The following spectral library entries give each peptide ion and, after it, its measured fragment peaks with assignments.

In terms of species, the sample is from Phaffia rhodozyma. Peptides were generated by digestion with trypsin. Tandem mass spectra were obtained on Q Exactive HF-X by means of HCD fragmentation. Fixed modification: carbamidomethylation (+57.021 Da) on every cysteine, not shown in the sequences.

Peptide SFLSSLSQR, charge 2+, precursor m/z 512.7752
110.072 5
115.087 1
119.049 2
120.081 14 imm(F)
127.087 2
129.102 4
130.086 2
136.076 49
142.123 3
143.118 3
147.113 3
155.081 5
159.092 1
162.091 2
169.134 2
173.128 2
175.119 8 y1
183.076 2
183.149 5
187.108 2
187.144 100
197.128 1
198.124 1
199.180 3
200.108 2
201.123 4
207.113 49 a2
211.144 5
215.139 29
219.149 1
230.150 2
233.165 8
235.108 25 b2
248.160 5
251.151 1
252.109 4
254.114 1
256.650 1
261.160 9
262.151 6
270.108 13
270.145 1
272.124 5
283.144 1
284.161 2
286.661 1 y5-H2O++
324.228 2
328.223 3
330.181 2 b3-H2O
338.182 2
341.182 7
348.192 4 b3
349.209 6
367.136 2
369.176 5
373.183 2 y3-NH3
374.243 2
376.182 3
382.183 1
383.192 2
385.208 1
390.209 5 y3
397.536 6
397.871 3
398.205 1
399.209 12
411.717 3
418.230 1
431.229 2
436.240 12
441.246 1
455.795 5
461.251 2
485.275 1
488.252 2
503.294 5 y4
516.245 4
518.764 1
526.302 1
547.275 3
549.324 13
587.362 5
590.325 12 y5
595.800 3
659.347 2 y6-H2O
660.405 1
665.271 5
675.358 13
677.358 36 y6
679.309 1
696.393 21
700.446 6
772.431 2 y7-H2O
790.441 28 y7
809.477 38
813.530 4
822.426 14
910.582 2
921.495 3
1036.522 2
Conf.: secure

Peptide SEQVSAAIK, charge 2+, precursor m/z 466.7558
110.071 9
115.050 6
116.071 7
120.081 89
126.055 7
129.066 12
129.102 100 y1-H2O
130.086 13 y1-NH3
136.076 25
141.066 6
141.102 8
143.082 30
143.118 39
147.113 20 y1
154.050 15
156.077 8
157.097 23
159.076 14
166.086 9
171.077 17
171.113 14
175.119 43
183.113 9
185.092 9
186.123 9
187.071 7
187.144 13
189.087 56 a2
191.085 18
200.139 7
203.102 8
204.135 10
212.103 12
217.082 28 b2
221.128 15
230.113 26
231.097 6
233.165 44
244.129 6
244.165 8
246.156 10
249.123 7
259.144 10
260.197 10 y2
261.159 14
271.140 9
304.166 29
314.182 6
329.181 7
331.176 6
331.233 8 y3
345.140 10 b3
349.713 21 y7-H2O++
352.176 12
352.215 13
354.176 7
361.025 30
363.023 56
363.186 12
364.021 11
369.176 6
371.240 27
372.187 6
375.198 8
402.271 8 y4
402.740 26
409.710 20
413.225 5
414.233 6 y8-H2O++
433.084 26
438.222 8
439.233 7
440.213 8
446.271 25
449.214 6
457.240 6
457.765 15
489.303 30 y5
498.911 6
499.334 8
517.309 99
520.766 9
522.266 8
556.282 8
556.357 50
588.371 26 y6
613.377 7
613.797 18
630.393 47
632.336 14
699.403 19 y7-NH3
703.425 25
716.428 21 y7
718.382 7
760.443 6
777.462 40
804.468 15
818.397 14
877.459 6
901.951 6
Conf.: secure